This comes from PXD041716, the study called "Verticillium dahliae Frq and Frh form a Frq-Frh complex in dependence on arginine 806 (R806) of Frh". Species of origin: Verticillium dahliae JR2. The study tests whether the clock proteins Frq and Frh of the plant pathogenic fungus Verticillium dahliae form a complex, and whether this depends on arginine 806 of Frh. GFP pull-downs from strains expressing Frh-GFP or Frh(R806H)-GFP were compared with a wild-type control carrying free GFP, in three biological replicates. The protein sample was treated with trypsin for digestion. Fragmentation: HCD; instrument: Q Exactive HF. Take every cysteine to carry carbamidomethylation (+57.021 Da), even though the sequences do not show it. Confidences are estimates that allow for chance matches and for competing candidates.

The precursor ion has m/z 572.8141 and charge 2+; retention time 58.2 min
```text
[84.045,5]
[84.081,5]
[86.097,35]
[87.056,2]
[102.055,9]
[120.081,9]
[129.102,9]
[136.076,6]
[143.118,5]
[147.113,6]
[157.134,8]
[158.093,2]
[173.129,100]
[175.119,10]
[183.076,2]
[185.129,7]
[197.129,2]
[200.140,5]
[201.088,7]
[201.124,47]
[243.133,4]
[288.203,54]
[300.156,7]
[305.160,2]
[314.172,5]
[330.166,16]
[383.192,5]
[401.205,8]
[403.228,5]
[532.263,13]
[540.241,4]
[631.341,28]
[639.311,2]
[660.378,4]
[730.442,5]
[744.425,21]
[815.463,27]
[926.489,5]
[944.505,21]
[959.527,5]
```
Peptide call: SLEALVEDIR (99%)
Modifications: none
Formula: C49H85N13O18
Calculated mass: 1143.6136 Da
Error: +0.1 ppm
Explained intensity: 82%
Cleavages seen: 7 of 9
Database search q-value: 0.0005
Protein: Riboflavin kinase (BJF96_g2902, A0A366P7M9)
Position in protein: 157-166
Taxon: Verticillium dahliae
Precursor neutral mass: 1143.614 Da
Peak labels: 84.05 Imm-E-H2O, 86.10 Imm-L/I, 102.06 Imm-E, 157.13 int(AL-CO), 158.09 y1-NH3, 173.13 a2, 175.12 y1, 183.08 int(EA-H2O), 185.13 int(AL), 201.09 int(EA), 201.12 b2, 243.13 int(LE), 288.20 y2, 314.17 int(LEA), 330.17 b3, 383.19 b4-H2O, 401.21 b4, 403.23 y3, 631.34 y5, 744.43 y6, 815.46 y7, 926.49 y8-H2O, 944.51 y8